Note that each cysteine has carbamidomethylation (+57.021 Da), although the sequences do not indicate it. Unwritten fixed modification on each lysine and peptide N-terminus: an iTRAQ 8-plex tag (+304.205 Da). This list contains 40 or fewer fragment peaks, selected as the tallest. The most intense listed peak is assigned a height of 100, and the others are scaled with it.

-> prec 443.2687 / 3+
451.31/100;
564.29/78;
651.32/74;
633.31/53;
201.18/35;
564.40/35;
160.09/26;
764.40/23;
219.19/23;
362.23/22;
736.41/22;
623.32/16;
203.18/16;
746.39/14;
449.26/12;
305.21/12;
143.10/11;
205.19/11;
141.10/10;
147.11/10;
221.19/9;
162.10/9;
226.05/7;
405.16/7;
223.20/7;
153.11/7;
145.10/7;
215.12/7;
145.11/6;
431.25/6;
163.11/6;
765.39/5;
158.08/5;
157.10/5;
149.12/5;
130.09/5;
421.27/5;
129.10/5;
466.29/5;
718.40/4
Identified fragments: 451.31 is y1 +K; 564.40 is y2 +I; 362.23 is b1 +G; 449.26 is b2 +S; 564.29 is b3 +D; 651.32 is b4 +S; 764.40 is b5 +L; 431.25 is b2-H2O; 633.31 is b4-H2O; 746.39 is b5-H2O; 421.27 is a2; 736.41 is a5; 305.21 is cleaved tag
Candidates: {"GSDSLIK": "95%"}
Mods: only the fixed ones
Formula: C44[13C]14H102N14[15N]2O18
Precursor error: -9.5 ppm
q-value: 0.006
Precursor neutral mass: 1326.784 Da

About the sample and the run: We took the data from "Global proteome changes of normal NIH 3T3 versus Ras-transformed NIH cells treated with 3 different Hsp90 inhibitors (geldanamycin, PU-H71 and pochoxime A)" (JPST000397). The sample under study is from Mus musculus. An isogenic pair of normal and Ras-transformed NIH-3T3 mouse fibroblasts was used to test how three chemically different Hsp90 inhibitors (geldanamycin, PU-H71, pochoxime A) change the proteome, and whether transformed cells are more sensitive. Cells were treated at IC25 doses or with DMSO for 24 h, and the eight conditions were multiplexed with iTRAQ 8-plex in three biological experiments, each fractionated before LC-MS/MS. Conditions of this sample: material: cultured fibroblast cells; time: 24 h treatment; medium: DMEM with 10% fetal bovine serum; mixed in run: normal NIH-3T3 and Ras-transformed NIH-3T3 cells treated with vehicle (DMSO), geldanamycin, PU-H71 or pochoxime A. The enzyme used for digestion was trypsin. Instrument: TripleTOF 5600.